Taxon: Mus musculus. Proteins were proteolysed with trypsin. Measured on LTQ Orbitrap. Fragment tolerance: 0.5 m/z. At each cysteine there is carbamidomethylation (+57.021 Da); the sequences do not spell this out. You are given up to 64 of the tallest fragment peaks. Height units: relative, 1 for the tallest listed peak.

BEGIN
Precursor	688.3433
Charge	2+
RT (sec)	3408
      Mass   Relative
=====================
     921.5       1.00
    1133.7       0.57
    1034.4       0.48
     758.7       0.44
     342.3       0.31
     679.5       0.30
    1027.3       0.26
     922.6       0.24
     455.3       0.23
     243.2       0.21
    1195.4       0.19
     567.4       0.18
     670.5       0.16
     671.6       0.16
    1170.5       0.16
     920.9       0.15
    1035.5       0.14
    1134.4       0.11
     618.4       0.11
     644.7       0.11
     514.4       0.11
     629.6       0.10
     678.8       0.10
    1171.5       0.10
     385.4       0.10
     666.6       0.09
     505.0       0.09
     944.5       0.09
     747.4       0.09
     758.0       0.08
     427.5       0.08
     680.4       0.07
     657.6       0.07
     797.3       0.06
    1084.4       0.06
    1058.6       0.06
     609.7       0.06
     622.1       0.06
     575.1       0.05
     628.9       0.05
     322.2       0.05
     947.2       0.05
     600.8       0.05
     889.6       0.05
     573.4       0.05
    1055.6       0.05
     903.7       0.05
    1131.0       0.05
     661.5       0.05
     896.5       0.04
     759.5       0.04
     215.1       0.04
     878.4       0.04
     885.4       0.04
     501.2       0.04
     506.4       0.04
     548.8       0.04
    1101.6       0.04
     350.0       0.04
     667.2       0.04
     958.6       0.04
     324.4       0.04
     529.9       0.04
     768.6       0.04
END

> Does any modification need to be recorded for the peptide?
Yes, it has a heavy SILAC label on R11.

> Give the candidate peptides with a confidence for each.
1) IEVLYEDEGFR(+6.02) (confidence 0.99)

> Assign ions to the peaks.
m/z 385.4: y3
m/z 514.4: y4
m/z 629.6: y5
m/z 758.7: y6
m/z 921.5: y7
m/z 1034.4: y8
m/z 1133.7: y9
m/z 567.4: y9²⁺
m/z 243.2: b2
m/z 342.3: b3
m/z 455.3: b4
m/z 618.4: b5
m/z 747.4: b6
m/z 324.4: b3-H2O
m/z 215.1: a2
m/z 427.5: a4
m/z 679.5: precursor-H2O²⁺
m/z 759.5: y6 isotope
m/z 922.6: y7 isotope
m/z 1035.5: y8 isotope

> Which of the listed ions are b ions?
b2, b3, b4, b5 and b6.

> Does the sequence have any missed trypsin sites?
None were missed.